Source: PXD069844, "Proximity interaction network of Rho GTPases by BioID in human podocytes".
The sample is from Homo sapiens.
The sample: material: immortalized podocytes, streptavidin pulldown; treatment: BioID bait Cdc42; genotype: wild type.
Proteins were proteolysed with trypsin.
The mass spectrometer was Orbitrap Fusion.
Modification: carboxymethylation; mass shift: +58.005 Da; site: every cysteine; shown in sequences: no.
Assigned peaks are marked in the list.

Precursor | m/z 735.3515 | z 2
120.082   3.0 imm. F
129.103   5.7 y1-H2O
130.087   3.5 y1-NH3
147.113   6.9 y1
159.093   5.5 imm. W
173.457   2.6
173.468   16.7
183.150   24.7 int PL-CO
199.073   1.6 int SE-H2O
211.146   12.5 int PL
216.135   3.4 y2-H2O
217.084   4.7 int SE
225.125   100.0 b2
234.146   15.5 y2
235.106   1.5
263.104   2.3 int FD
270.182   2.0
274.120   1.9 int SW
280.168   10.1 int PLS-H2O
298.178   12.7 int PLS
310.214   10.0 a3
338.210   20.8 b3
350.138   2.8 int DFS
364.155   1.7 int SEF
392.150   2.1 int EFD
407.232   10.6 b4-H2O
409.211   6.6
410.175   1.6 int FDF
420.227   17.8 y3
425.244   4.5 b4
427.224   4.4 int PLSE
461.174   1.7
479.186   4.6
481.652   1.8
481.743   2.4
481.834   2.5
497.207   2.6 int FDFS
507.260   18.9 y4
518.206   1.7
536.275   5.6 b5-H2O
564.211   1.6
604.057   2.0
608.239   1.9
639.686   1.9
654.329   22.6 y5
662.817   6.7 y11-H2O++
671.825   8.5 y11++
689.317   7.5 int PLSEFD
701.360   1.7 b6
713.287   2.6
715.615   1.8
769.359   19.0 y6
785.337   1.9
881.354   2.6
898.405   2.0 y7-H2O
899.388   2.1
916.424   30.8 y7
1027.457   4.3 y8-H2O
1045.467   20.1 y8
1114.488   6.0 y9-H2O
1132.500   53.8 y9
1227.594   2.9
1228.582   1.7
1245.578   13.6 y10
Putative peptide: [+27.9949]-VPLSEFDFSWSK
Confidence: good
Formula: C70H96N14O21 | Calculated mass: 1468.6874 Da | Matched intensity: 88% | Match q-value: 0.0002 | Protein match: ATP-dependent RNA helicase DDX18 (DDX18, Q9NVP1) | Taxon: Homo sapiens | Observed mass: 1468.688 Da